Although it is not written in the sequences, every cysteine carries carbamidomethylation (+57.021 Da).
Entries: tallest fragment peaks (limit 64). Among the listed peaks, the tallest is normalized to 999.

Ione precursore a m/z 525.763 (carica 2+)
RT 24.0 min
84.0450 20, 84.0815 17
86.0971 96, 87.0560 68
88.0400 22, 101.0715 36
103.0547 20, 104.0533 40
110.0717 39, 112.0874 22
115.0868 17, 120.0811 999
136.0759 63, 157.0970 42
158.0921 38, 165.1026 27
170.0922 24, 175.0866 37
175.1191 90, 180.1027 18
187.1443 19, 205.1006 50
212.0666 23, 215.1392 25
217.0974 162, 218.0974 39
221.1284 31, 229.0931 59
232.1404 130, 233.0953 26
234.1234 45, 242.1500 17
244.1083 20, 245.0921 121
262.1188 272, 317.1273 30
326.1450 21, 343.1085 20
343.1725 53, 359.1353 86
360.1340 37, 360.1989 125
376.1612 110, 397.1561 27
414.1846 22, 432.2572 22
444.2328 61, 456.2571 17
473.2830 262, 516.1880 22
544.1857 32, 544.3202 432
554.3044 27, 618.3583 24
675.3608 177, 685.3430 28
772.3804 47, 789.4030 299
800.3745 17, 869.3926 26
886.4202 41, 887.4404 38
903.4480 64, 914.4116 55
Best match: FNNMALQGR 99%
Modifications: none
Share of listed intensity explained: 77%
Neutral mass: 1049.511 Da
Stretches of unproven order: none
Peaks accounted for: [(84.0450, "imm(Q-NH3)"), (86.0971, "imm(L/I)"), (87.0560, "imm(N)"), (101.0715, "imm(Q)"), (104.0533, "imm(M)"), (112.0874, "imm(R-NH3)"), (120.0811, "imm(F)"), (158.0921, "y1-NH3"), (175.1191, "y1"), (229.0931, "int. NN"), (232.1404, "y2"), (234.1234, "a2"), (242.1500, "int. LQ"), (244.1083, "b2-H2O"), (245.0921, "b2-NH3"), (262.1188, "b2"), (317.1273, "int. NMA"), (343.1725, "y3-NH3"), (359.1353, "b3-NH3"), (360.1340, "int. NNM"), (360.1989, "y3"), (376.1612, "b3"), (456.2571, "y4-NH3"), (473.2830, "y4"), (544.3202, "y5"), (675.3608, "y6"), (772.3804, "y7-NH3"), (789.4030, "y7"), (886.4202, "y8-NH3"), (903.4480, "y8")]

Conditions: Proteins were cut into peptides with trypsin. The data were collected using HCD fragmentation.